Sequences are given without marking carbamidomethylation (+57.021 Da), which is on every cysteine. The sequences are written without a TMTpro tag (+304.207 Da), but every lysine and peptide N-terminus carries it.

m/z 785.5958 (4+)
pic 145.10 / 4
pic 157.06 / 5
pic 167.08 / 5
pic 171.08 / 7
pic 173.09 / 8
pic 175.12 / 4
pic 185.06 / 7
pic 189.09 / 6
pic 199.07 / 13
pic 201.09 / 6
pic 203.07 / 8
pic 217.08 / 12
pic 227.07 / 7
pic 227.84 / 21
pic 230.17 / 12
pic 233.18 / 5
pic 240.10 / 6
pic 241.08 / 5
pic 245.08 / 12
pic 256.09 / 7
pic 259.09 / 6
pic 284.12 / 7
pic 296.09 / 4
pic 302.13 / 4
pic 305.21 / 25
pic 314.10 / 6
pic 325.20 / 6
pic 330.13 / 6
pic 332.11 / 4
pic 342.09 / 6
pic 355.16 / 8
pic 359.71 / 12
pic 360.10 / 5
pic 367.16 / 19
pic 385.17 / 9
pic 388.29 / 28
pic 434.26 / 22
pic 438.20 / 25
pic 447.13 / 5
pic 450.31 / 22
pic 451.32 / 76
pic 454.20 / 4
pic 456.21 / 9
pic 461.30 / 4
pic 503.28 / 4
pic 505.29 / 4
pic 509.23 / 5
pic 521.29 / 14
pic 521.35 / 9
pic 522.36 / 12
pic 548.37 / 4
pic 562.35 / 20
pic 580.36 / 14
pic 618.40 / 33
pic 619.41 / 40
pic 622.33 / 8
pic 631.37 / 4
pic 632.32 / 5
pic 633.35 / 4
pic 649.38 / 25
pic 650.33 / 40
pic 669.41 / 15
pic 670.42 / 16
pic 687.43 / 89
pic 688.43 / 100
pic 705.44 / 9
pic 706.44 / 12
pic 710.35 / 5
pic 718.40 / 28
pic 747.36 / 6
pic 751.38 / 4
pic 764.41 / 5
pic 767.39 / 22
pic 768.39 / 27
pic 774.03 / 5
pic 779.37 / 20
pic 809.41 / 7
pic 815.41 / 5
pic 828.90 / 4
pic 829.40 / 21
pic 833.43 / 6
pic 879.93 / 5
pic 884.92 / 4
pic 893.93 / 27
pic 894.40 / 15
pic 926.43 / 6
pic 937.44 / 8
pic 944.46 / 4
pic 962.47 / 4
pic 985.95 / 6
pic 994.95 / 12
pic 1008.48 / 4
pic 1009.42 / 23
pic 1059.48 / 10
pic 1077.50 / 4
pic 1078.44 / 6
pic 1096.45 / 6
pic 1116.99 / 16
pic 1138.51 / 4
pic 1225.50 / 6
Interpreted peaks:
451.32,y1 +K
580.36,y2 +E
747.36,y3 +S[Phospho]
454.20,y4²⁺ +C
434.26,b1 +E
521.29,b2 +S
650.33,b3 +E
779.37,b4 +E
894.40,b5 +D
1009.42,b6 +D
1096.45,b7 +S
1225.50,b8 +E
829.40,b9²⁺ +K
893.93,b10²⁺ +E
937.44,b11²⁺ +S
994.95,b12²⁺ +D
1059.48,b13²⁺ +E
1116.99,b14²⁺ +D
562.35,y2-H2O
649.38,y3-H3PO4
325.20,y3-H3PO4²⁺
809.41,y4-H3PO4
503.28,b2-H2O
632.32,b3-H2O
1078.44,b7-H2O
884.92,b10-H2O²⁺
985.95,b12-H2O²⁺
622.33,a3
751.38,a4
314.10,internal DSE-H2O
332.11,internal DSE
342.09,internal EDD-H2O
360.10,internal EDD
447.13,internal EDDS
764.41,internal DSEK
305.21,cleaved tag
Peptide: ESEEDDSEKESDEDCS[Phospho]EK
Confidence in the match: almost certain, 99%
Molecular formula: C104[13C]21H199N24[15N]6O58PS
Bonds covered: 17 of 17
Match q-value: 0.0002
From protein: 17S U2 SnRNP complex component HTATSF1 (HTATSF1, O43719)
Residues: 538-555
Protein's organism: Homo sapiens

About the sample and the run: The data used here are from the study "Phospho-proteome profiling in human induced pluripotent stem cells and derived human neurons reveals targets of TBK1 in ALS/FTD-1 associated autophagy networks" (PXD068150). The origin of the sample is Homo sapiens. The sample: method: TMTpro 18-plex, Orbitrap HCD MS2. Proteins were proteolysed with trypsin. Fragmentation mode: HCD.